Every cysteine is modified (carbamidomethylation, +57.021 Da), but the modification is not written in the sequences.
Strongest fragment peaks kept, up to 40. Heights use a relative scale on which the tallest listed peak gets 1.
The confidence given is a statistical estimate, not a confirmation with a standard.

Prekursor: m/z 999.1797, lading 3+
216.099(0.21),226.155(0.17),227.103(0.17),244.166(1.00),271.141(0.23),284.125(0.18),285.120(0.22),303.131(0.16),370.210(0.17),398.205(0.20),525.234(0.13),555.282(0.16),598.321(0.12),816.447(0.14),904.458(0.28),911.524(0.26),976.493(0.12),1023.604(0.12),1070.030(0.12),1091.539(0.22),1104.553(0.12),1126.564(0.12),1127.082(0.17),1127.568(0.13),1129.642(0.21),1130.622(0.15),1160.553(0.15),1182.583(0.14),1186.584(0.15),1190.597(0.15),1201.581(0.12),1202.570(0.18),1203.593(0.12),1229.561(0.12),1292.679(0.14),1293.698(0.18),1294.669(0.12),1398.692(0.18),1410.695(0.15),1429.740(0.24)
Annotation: 244.166 = y2+, 911.524 = y9+, 1429.740 = y13+, 1091.539 = b20++, 1129.642 = y11+, 216.099 = internal TGG, 398.205 = b5-H2O+, 284.125 = internal PEG, 226.155 = y2-H2O+, 303.131 = internal TGGS, 1190.597 = y21++, 1292.679 = y12+, 1126.564 = y20++, 1070.030 = y19++, 598.321 = b7-H2O+
Rank 1: TVTGGSIQIENGYFVHYFAPEGLSAIPK (confidence 90%)
Modifications: none
Molecular formula: C139H207N33O41
Monoisotopic mass: 2994.5127 Da
Mass error: +1.5 ppm
Bond coverage: 9 of 27
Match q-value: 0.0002

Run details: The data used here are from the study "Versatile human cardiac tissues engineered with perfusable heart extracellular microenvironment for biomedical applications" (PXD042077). The sample originates from Sus scrofa domesticus. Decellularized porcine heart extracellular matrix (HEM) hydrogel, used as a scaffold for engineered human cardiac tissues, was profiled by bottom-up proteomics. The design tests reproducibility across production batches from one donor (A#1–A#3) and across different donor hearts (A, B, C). Sample conditions: material: decellularized heart extracellular matrix hydrogel. Digestion: trypsin. Fragmentation by HCD; spectra measured on Q Exactive HF.